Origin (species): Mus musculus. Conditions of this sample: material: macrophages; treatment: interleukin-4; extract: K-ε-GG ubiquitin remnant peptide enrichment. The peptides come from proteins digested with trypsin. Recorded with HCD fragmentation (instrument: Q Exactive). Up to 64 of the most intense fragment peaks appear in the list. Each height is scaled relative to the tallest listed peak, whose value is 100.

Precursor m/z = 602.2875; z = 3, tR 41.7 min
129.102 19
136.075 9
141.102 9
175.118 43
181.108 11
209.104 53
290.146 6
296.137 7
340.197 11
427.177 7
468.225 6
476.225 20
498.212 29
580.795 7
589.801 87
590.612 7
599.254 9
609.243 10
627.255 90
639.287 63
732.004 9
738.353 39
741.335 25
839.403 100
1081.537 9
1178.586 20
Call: HASMAEPK[+114.0429]TVYWDR
Match confidence: very high, 99%
Molecular formula: C79H117N23O24S | Mass error: +2.4 ppm | Explained intensity: 88% | Backbone bonds with an ion: 12 of 13 | Observed mass: 1803.841 Da | Order not shown by the fragments: H1-A2
Ions assigned: 136.075 imm Y, 175.118 y(1)+, 181.108 a(2)+, 209.104 b(2)+, 290.146 y(2)+, 296.137 b(3)+, 340.197 internal PK[+114.0429], 427.177 b(4)+, 476.225 y(3)+, 498.212 b(5)+, 580.795 y(8)-H2O++, 589.801 y(8)++, 609.243 b(6)-H2O+, 627.255 b(6)+, 639.287 y(4)+, 738.353 y(5)+, 839.403 y(6)+, 1081.537 y(7)+, 1178.586 y(8)+